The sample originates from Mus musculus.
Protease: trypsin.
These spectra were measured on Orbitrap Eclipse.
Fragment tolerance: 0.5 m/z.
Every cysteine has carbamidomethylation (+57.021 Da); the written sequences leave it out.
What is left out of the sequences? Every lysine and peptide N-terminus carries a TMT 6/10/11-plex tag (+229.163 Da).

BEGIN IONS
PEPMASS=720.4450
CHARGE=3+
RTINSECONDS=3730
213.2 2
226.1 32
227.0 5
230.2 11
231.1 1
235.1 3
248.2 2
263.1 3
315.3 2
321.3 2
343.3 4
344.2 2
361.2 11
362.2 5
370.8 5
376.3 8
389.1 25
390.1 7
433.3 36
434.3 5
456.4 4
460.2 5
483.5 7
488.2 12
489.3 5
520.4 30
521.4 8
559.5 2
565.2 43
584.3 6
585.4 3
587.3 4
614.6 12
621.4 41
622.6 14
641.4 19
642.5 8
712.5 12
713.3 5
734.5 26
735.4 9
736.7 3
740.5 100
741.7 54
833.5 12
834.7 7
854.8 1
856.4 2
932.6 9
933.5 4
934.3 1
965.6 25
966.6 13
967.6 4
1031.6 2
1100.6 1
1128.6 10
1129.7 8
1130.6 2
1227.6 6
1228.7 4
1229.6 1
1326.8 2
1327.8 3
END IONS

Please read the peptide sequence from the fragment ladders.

The 3+ precursor at m/z 720.4450 corresponds to a neutral mass of 2158.313 Da.

Stepping through the y ions from the C-terminus, beginning from water plus a proton (19.018):
y1 376.3: +357.3 = K(+229.16)
y2 433.3: +57.0 = G
y3 520.4: +87.1 = S
y4 621.4: +101.0 = T
y5 734.5: +113.1 = L/I
y6 833.5: +99.0 = V
y7 932.6: +99.1 = V
y8 1031.6: +99.0 = V
Delta mass, final y ion to intact peptide (MH+): 1127.7 = an open gap

With a proton (1.007) as the starting point, the b ladder from the N-terminus reads:
b1 343.3: +342.3 = L/I with the terminal +229.16
b2 456.4: +113.1 = L/I
b3 584.3: +127.9 = Q
b4 641.4: +57.1 = G
b5 740.5: +99.1 = V
b7 965.6: +225.1 = possibly P + Q
b8 1128.6: +163.0 = Y
b9 1227.6: +99.0 = V
b10 1326.8: +99.2 = V

These singly charged ions give only part of the sequence: LLQGV[225.1]YVVVLTSGK. I and L are not distinguished.

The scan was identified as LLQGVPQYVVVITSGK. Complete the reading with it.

- PQ: calculated 225.111, observed 225.1
Calculated mass 2158.313 Da; observed 2158.313 Da.

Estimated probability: 99%
Labelled peaks: {"376.3": "y1", "433.3": "y2", "520.4": "y3", "621.4": "y4", "734.5": "y5", "833.5": "y6", "932.6": "y7", "1031.6": "y8", "343.3": "b1", "456.4": "b2", "584.3": "b3", "641.4": "b4", "740.5": "b5", "370.8": "b5++", "965.6": "b7", "1128.6": "b8", "565.2": "b8++", "1227.6": "b9", "614.6": "b9++", "1326.8": "b10", "315.3": "a1", "712.5": "a5", "434.3": "y2 isotope", "521.4": "y3 isotope", "622.6": "y4 isotope", "642.5": "b4 isotope", "735.4": "y5 isotope", "834.7": "y6 isotope", "933.5": "y7 isotope", "966.6": "b7 isotope", "1129.7": "b8 isotope", "1228.7": "b9 isotope"}